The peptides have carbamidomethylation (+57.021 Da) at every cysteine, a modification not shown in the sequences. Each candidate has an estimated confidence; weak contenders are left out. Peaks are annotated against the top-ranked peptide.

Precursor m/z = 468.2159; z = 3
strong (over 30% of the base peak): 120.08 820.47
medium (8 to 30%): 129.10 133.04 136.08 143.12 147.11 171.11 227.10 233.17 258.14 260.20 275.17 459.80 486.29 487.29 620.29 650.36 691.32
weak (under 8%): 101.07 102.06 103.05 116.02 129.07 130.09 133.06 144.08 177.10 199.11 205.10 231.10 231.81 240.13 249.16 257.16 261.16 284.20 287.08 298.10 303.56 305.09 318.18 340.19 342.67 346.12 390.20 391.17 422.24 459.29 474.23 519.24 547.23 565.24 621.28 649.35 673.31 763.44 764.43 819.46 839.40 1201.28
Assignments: 101.07 is imm. Q, 102.06 is imm. E, 120.08 is imm. F, 129.10 is y1-H2O, 130.09 is y1-NH3, 133.04 is imm. C(cam), 147.11 is y1, 177.10 is int FG-CO, 205.10 is int FG, 231.10 is int TE, 233.17 is a2, 257.16 is y2-H2O, 258.14 is y2-NH3, 261.16 is b2, 275.17 is y2, 287.08 is int GSC-H2O, 305.09 is int GSC, 318.18 is b3, 346.12 is int TED, 390.20 is y3, 519.24 is y4, 547.23 is b5-H2O, 565.24 is b5, 620.29 is y5, 673.31 is y6-H2O, 691.32 is y6
Assignment: LFGSCFATEDQK
Match probability: 0.99
PTMs: only the fixed ones
Chemical formula: C61H91N15O21S
Monoisotopic mass: 1401.6235 Da
Error: +1.7 ppm
Bonds covered: 9 of 11
Measured neutral mass: 1401.626 Da
Stretches of unproven order: L1-F2, S4-C5
Another precursor seems to contribute: IGIYPEIK, 2+, precursor 466.78. Ions: 171.11 is b2, 260.20 is y2, 284.20 is b3, 486.29 is y4, 649.35 is y5, 819.46 is y7

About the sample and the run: Protein digestion was performed with trypsin. Measured on Q Exactive HF (HCD).